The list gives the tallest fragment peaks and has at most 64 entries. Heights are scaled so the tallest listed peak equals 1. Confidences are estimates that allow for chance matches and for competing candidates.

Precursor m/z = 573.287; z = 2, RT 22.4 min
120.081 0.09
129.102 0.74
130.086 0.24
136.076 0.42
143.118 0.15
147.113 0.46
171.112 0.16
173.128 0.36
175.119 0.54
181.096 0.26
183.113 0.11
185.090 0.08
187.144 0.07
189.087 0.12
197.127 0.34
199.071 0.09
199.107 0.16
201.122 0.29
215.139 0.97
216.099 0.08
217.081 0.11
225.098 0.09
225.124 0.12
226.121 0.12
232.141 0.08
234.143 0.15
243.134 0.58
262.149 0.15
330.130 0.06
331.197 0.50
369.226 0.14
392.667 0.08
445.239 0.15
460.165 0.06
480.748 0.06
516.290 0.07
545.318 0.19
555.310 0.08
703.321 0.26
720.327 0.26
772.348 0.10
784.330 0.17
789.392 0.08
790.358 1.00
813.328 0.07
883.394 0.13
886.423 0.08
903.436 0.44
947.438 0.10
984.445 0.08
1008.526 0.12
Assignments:
* 147.113 = y1+ +K
* 234.143 = y2+ +S
* 331.197 = y3+ +P
* 445.239 = y4+ +N
* 703.321 = y6+ +EE
* 790.358 = y7+ +S
* 903.436 = y8+ +L
* 243.134 = b2+ +EL
* 129.102 = y1-H2O+
* 130.086 = y1-NH3+
* 772.348 = y7-H2O+
* 886.423 = y8-NH3+
* 225.124 = b2-H2O+
* 215.139 = a2+
* 173.128 = LS-CO internal
* 183.113 = LS-H2O internal
* 185.090 = PS internal
* 189.087 = SE-CO internal
* 199.071 = SE-H2O internal
* 201.122 = LS internal
* 217.081 = SE internal
* 460.165 = SEEN internal
Peptide call: ELLSEENPSK (0.99)
Matched intensity: 61%
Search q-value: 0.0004
Precursor neutral mass: 1144.559 Da

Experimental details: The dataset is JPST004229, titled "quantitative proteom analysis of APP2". The sample derives from Arabidopsis thaliana. Digested with trypsin. Note that the data were acquired on Orbitrap Exploris 480 with HCD fragmentation.